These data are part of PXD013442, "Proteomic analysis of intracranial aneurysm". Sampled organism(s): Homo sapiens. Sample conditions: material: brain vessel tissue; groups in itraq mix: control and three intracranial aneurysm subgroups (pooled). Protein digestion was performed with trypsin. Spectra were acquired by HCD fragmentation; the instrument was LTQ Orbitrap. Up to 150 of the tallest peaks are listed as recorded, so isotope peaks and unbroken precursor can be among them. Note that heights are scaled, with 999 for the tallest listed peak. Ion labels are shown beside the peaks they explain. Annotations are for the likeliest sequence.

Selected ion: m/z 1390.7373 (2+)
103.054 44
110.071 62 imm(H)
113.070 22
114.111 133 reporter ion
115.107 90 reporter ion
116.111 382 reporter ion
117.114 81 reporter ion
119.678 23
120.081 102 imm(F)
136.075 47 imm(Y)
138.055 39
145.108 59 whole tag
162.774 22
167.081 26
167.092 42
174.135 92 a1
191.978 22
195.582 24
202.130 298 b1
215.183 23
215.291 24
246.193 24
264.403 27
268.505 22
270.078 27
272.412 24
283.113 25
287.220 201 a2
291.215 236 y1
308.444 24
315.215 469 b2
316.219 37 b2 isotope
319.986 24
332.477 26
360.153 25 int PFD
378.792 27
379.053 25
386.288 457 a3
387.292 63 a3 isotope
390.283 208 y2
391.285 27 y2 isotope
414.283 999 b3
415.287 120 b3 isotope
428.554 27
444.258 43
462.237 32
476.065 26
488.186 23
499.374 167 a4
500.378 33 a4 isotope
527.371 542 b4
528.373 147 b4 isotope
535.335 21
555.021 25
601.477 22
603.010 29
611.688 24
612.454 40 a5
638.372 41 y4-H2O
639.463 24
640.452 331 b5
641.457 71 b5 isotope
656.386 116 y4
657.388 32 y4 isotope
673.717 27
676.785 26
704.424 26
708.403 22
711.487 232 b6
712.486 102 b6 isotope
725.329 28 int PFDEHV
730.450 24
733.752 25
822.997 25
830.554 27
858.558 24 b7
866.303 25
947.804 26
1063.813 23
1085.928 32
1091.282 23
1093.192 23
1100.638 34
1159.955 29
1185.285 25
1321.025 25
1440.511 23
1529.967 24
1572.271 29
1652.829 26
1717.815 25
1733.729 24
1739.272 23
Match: [iTRAQ4plex]-GLVLIAFSQYLQQC[Carbamidomethyl]PFDEHVK[iTRAQ4plex]
Chance of being right: 99%
PTMs: an iTRAQ 4-plex tag on the N-terminus, carbamidomethylation on C14 and an iTRAQ 4-plex tag on K21 | Chemical formula: C123[13C]6H198N30[15N]2O34S | Monoisotopic mass: 2779.4611 Da | Bond coverage: 10 of 20 | Organism: Bos taurus | Precursor neutral mass: 2779.460 Da | Order not shown by the fragments: S8-D17, E18-H19